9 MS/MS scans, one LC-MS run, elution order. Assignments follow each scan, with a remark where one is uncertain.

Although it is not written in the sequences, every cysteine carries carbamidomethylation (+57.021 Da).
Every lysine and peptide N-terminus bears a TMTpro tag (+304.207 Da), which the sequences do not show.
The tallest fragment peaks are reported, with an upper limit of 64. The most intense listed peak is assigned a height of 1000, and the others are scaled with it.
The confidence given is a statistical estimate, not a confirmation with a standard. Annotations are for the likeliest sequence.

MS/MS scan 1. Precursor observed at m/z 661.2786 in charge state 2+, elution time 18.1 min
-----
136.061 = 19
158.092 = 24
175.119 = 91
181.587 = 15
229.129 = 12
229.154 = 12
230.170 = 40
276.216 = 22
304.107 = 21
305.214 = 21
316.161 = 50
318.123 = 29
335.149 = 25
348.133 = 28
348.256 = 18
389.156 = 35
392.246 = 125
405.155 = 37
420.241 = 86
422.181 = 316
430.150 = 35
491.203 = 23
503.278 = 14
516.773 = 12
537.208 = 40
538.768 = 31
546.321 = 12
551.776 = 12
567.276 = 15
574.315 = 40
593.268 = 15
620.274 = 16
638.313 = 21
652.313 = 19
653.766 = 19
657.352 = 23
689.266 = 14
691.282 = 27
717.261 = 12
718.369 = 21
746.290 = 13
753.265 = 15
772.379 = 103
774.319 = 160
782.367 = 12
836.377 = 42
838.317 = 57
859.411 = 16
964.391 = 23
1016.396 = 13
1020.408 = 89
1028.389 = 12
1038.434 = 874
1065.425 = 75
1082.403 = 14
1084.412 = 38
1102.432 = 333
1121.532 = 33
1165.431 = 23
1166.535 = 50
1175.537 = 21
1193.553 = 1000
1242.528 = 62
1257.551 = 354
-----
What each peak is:
175.12 → y1 +R
335.15 → y2 +C
422.18 → y3 +S
537.21 → y4 +D
420.24 → b1 +D
567.28 → b2 +M(ox)
638.31 → b3 +A
158.09 → y1-NH3
318.12 → y2-NH3
405.16 → y3-NH3
691.28 → y6-CH4SO
838.32 → y7-CH4SO
503.28 → b2-CH4SO
574.32 → b3-CH4SO
836.38 → b5-CH4SO
392.25 → a1
305.21 → cleaved tag
Interpretation: DM(ox)AM(ox)DSCR
Match probability: 0.99
Alternatives: none in contention
Molecular formula: C43[13C]7H85N13[15N]2O20S3 | Protein's organism: Mus musculus | Order not shown by the fragments: none

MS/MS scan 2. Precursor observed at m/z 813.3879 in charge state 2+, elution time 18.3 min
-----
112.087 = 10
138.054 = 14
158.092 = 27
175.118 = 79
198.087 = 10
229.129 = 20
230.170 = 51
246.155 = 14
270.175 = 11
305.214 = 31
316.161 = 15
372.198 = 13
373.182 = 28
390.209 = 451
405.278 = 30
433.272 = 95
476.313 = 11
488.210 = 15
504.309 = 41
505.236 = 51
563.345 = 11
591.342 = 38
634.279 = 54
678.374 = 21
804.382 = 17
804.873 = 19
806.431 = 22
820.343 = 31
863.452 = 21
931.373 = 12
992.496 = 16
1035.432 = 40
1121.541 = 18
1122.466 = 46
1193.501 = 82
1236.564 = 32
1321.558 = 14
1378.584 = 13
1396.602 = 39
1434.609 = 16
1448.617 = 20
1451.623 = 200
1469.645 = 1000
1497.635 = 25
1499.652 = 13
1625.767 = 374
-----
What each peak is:
175.12 → y1 +R
246.16 → y2 +A
390.21 → y4 +GS
505.24 → y5 +D
634.28 → y6 +E
820.34 → y8 +GE
1035.43 → y10 +SQ
1122.47 → y11 +S
1193.50 → y12 +A
433.27 → b1 +Q
504.31 → b2 +A
591.34 → b3 +S
678.37 → b4 +S
806.43 → b5 +Q
863.45 → b6 +G
992.50 → b7 +E
1121.54 → b8 +E
1236.56 → b9 +D
158.09 → y1-NH3
229.13 → y2-NH3
316.16 → y3-NH3
372.20 → y4-H2O
373.18 → y4-NH3
488.21 → y5-NH3
931.37 → y9-NH3
405.28 → a1
476.31 → a2
563.35 → a3
804.38 → precursor-H2O++
804.87 → precursor-NH3++
1625.77 → precursor
112.09 → imm(R-NH3)
305.21 → cleaved tag
Interpretation: QASSQGEEDGSAR
Match probability: 0.99
Alternatives: none in contention
Molecular formula: C57[13C]7H105N19[15N]2O28 | Order not shown by the fragments: G10-S11

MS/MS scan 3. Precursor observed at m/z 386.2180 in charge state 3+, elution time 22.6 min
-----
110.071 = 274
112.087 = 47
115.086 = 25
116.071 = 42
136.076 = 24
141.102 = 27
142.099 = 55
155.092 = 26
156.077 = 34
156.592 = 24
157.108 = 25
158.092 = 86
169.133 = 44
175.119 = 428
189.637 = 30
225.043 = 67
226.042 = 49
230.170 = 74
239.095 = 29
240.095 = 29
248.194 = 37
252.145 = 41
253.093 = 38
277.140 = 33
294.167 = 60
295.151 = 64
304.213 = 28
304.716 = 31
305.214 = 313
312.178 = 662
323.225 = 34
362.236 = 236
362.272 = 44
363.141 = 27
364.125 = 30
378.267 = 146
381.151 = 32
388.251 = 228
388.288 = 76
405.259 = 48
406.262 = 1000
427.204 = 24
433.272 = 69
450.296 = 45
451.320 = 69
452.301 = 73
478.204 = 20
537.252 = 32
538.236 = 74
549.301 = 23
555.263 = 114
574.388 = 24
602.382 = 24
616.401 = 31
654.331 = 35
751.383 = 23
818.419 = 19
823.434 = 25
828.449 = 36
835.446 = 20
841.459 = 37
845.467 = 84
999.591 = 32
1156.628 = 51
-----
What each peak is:
175.12 → y1 +R
312.18 → y2 +H
156.59 → y2++
427.20 → y3 +D
555.26 → y4 +Q
654.33 → y5 +V
751.38 → y6 +P
406.26 → b1 +T
602.38 → b3 +PV
845.47 → b5 +QD
157.11 → y1-H2O
158.09 → y1-NH3
294.17 → y2-H2O
295.15 → y2-NH3
537.25 → y4-H2O
538.24 → y4-NH3
828.45 → b5-NH3
378.27 → a1
574.39 → a3
253.09 → internal DH
381.15 → internal QDH
110.07 → imm(H)
112.09 → imm(R-NH3)
305.21 → cleaved tag
Interpretation: TPVQDHR
Match probability: 0.99
Alternatives: none in contention
Molecular formula: C43[13C]7H82N14[15N]2O15 | Protein's organism: Mus musculus | Order not shown by the fragments: none

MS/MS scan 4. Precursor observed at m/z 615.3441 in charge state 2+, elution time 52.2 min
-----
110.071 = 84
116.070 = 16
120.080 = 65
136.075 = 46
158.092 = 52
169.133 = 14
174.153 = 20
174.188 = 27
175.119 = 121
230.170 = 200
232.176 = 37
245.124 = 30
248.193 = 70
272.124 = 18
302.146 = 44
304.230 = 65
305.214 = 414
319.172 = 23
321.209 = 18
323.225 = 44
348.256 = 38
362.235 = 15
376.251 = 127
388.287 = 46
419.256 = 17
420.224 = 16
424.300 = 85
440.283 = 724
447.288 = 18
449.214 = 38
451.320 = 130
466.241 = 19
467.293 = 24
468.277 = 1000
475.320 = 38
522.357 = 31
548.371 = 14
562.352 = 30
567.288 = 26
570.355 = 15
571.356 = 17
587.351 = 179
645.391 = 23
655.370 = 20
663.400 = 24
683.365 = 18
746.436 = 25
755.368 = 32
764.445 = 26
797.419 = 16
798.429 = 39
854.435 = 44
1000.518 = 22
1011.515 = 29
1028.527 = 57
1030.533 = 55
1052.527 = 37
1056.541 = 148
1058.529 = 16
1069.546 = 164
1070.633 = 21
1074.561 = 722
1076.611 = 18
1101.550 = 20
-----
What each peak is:
175.12 → y1 +R
319.17 → y3 +GS
466.24 → y4 +F
567.29 → y5 +T
755.37 → y7 +ST
854.44 → y8 +V
376.25 → b1 +A
475.32 → b2 +V
562.35 → b3 +S
663.40 → b4 +T
764.45 → b5 +T
158.09 → y1-NH3
245.12 → y2-NH3
302.15 → y3-NH3
449.21 → y4-NH3
645.39 → b4-H2O
746.44 → b5-H2O
348.26 → a1
120.08 → imm(F)
305.21 → cleaved tag
Interpretation: AVSTTFGSR
Match probability: 0.90
Alternatives: none in contention
Molecular formula: C47[13C]7H89N13[15N]2O17 | Protein's organism: Mus musculus | Order not shown by the fragments: G7-S8

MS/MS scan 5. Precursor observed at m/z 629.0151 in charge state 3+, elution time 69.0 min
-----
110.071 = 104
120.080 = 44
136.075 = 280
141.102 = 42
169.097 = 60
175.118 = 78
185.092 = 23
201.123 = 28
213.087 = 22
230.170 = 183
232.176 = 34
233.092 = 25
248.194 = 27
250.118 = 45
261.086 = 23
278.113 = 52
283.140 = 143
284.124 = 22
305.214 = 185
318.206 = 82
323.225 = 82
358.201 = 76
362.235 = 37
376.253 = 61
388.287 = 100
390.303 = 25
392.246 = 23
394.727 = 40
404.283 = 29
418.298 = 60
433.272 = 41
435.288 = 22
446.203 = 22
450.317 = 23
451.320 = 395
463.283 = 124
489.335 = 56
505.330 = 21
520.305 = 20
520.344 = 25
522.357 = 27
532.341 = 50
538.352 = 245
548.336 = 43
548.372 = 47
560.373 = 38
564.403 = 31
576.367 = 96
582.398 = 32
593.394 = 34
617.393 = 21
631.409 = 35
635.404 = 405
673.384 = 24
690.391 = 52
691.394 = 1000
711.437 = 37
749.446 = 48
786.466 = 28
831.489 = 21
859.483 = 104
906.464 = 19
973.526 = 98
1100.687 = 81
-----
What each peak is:
451.32 → y1 +K
538.35 → y2 +S
635.40 → y3 +P
318.21 → y3++
749.45 → y4 +N
362.24 → b1 +G
463.28 → b2 +T
576.37 → b3 +L
691.39 → b4 +D
859.48 → b6 +PA
973.53 → b7 +N
520.34 → y2-H2O
617.39 → y3-H2O
673.38 → b4-H2O
435.29 → a2
548.37 → a3
831.49 → a6
141.10 → internal PA-CO
169.10 → internal PA
185.09 → internal PS
213.09 → internal DP
250.12 → internal NY-CO
278.11 → internal NY
283.14 → internal PAN
284.12 → internal DPA
446.20 → internal PANY
136.08 → imm(Y)
305.21 → cleaved tag
Interpretation: GTLDPANYNPSK
Match probability: 0.99
Alternatives: none in contention
Molecular formula: C71[13C]14H135N17[15N]4O26 | Protein's organism: Mus musculus | Order not shown by the fragments: P5-A6

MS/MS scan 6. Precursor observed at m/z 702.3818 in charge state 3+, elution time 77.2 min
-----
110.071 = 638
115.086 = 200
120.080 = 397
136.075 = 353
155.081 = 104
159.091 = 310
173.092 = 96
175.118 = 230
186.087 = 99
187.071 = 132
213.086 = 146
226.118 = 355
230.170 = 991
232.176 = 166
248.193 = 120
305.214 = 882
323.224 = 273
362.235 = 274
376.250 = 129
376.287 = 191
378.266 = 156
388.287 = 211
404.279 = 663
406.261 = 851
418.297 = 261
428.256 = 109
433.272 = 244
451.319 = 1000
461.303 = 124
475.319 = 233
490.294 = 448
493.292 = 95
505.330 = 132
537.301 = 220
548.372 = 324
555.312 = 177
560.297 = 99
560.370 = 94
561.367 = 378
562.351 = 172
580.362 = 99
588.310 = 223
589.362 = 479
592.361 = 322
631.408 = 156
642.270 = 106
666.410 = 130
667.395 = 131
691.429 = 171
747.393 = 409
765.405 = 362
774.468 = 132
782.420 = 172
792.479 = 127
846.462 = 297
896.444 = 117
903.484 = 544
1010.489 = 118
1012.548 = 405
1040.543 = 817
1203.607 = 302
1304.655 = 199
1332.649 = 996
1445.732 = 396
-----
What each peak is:
451.32 → y1 +K
580.36 → y2 +E
667.40 → y3 +S
782.42 → y4 +D
418.30 → b1 +L
505.33 → b2 +S
592.36 → b3 +S
691.43 → b4 +V
792.48 → b5 +T
562.35 → y2-H2O
774.47 → b5-H2O
120.08 → imm(F)
305.21 → cleaved tag
Interpretation: LSSVTAGQFQDSEK
Match probability: 0.99
Alternatives: none in contention
Molecular formula: C79[13C]14H151N19[15N]4O31 | Protein's organism: Mus musculus | Order not shown by the fragments: A6-Q10

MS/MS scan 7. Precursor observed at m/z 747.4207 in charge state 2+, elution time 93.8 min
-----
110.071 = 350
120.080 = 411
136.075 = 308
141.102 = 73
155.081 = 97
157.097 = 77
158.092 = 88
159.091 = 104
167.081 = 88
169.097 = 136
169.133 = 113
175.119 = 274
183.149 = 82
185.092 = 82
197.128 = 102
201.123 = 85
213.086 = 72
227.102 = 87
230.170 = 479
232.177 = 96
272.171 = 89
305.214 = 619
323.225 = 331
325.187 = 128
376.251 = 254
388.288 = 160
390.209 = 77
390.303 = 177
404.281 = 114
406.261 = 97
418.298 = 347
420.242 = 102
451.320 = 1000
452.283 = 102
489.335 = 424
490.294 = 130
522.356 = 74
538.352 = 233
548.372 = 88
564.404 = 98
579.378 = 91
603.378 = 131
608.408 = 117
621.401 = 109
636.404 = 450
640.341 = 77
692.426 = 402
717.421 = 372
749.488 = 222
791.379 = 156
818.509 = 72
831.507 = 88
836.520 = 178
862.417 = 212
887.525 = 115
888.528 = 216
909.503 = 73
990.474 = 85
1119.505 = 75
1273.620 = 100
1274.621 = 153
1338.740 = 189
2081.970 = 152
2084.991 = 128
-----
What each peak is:
451.32 → y1 +K
418.30 → b1 +I
390.30 → a1
120.08 → imm(F)
305.21 → cleaved tag
Interpretation: IMFSEMK
Match probability: 0.75
Alternatives: LMFSEMK (0.05); anything else (0.20)
Mass alone cannot separate the I and L versions.

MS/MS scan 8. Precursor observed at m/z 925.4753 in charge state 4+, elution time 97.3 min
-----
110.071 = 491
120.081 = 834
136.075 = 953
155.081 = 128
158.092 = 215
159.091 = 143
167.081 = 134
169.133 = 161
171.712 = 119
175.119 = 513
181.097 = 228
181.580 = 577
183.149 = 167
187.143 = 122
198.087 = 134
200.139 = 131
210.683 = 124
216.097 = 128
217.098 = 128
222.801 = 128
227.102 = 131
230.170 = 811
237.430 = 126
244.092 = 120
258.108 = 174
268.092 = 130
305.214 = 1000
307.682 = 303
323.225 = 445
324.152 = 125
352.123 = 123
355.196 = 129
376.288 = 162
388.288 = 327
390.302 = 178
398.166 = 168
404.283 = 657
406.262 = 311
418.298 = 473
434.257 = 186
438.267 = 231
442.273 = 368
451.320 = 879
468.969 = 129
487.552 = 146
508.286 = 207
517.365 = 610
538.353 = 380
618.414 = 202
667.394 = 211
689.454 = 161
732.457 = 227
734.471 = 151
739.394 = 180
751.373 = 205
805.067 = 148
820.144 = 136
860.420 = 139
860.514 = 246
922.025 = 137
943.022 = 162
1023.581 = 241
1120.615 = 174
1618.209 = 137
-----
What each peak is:
451.32 → y1 +K
538.35 → y2 +S
667.39 → y3 +E
404.28 → b1 +V
517.37 → b2 +I
618.41 → b3 +T
732.46 → b4 +N
860.51 → b5 +Q
1023.58 → b6 +Y
376.29 → a1
120.08 → imm(F)
136.08 → imm(Y)
305.21 → cleaved tag
Interpretation: VITNQYNSPTGLYSSENISNFNNAVESK
Match probability: 0.90
Alternatives: none in contention
Molecular formula: C149[13C]14H254N38[15N]4O55 | Protein's organism: Mus musculus | Order not shown by the fragments: N7-V25

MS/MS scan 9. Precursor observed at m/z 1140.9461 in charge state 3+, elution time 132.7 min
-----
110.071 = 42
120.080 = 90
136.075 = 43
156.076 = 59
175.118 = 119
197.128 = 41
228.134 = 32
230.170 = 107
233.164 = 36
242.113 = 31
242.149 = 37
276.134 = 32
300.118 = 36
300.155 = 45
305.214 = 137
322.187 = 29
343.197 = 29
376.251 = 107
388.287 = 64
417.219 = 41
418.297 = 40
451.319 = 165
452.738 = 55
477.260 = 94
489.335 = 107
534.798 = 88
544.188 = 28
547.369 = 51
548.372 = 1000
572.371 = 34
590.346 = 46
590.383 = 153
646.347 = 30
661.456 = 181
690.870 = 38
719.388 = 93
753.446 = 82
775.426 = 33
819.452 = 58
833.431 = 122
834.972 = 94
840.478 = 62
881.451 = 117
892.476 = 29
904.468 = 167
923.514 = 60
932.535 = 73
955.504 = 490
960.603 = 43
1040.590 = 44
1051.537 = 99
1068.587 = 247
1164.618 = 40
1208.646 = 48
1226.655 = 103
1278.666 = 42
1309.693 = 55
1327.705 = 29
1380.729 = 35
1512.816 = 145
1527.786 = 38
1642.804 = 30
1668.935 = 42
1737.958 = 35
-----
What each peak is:
451.32 → y1 +K
548.37 → y2 +P
661.46 → y3 +L
960.60 → y6 +ADI
376.25 → b1 +A
489.34 → b2 +L
590.38 → b3 +T
753.45 → b4 +Y
840.48 → b5 +S
955.50 → b6 +D
1068.59 → b7 +L
1226.66 → b9 +AS
1327.71 → b10 +T
1527.79 → b12 +AE
1642.80 → b13 +D
572.37 → b3-H2O
1208.65 → b9-H2O
1309.69 → b10-H2O
1380.73 → b11-H2O
1040.59 → a7
242.15 → internal LQ
276.13 → internal QF
300.16 → internal DLA
343.20 → internal TLQ
120.08 → imm(F)
136.08 → imm(Y)
305.21 → cleaved tag
Interpretation: ALTYSDLASTAEDSETLQFLADILPK
Match probability: 0.99
Alternatives: none in contention
Molecular formula: C141[13C]14H248N30[15N]4O51 | Protein's organism: Mus musculus | Order not shown by the fragments: A8-S9, A11-E12, S14-L20, A21-I23

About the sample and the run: Sample species: Mus musculus. Sample conditions: material: chondrocytes; extract: total protein (unenriched); fraction: 06. The proteins underwent trypsin digestion. Instrument for these spectra: Orbitrap Fusion Lumos.